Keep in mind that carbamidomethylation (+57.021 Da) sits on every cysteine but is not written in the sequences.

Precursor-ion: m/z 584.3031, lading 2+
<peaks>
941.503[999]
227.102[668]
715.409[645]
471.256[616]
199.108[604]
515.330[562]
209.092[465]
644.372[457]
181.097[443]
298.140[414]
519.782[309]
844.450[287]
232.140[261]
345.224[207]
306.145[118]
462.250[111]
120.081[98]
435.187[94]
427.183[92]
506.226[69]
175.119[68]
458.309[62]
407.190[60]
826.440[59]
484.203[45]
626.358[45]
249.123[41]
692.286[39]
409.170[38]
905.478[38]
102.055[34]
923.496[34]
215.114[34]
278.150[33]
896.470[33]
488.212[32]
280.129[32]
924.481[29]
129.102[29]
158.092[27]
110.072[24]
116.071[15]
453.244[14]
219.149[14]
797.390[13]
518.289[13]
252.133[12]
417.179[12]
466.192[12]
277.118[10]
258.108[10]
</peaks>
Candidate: EPPEAEGLLGR (99%)
Modifications: none | Chemical formula: C50H82N14O18 | Error: -1.3 ppm | Matched intensity: 88% | Cleavages seen: 10 of 10 | Measured neutral mass: 1166.592 Da
What each peak is:
m/z 941.503: y9
m/z 227.102: b2
m/z 715.409: y7
m/z 471.256: y9(2+)
m/z 199.108: a2
m/z 515.330: y5
m/z 209.092: b2-18
m/z 644.372: y6
m/z 298.140: internal-PEA
m/z 519.782: y10(2+)
m/z 844.450: y8
m/z 232.140: y2
m/z 345.224: y3
m/z 306.145: b3-18
m/z 462.250: y9-18(2+)
m/z 435.187: b4-18
m/z 427.183: internal-PEAE
m/z 506.226: b5-18
m/z 175.119: y1
m/z 458.309: y4
m/z 826.440: y8-18
m/z 484.203: internal-PEAEG
m/z 626.358: y6-18
m/z 692.286: b7-18
m/z 102.055: a1
m/z 923.496: y9-18
m/z 215.114: y2-17
m/z 280.129: internal-PEA-18
m/z 924.481: y9-17
m/z 158.092: y1-17
m/z 258.108: internal-AEG

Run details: The sample comes from Toxoplasma gondii RH. Sample details: strain: RH Δku80 TATi; material: tachyzoites; treatment: biotin; dose: 150 µM; time: 24 h; medium: ED1 medium in human foreskin fibroblasts; extract: streptavidin pulldown. Protein digestion was performed with trypsin. For these measurements the instrument was Q Exactive.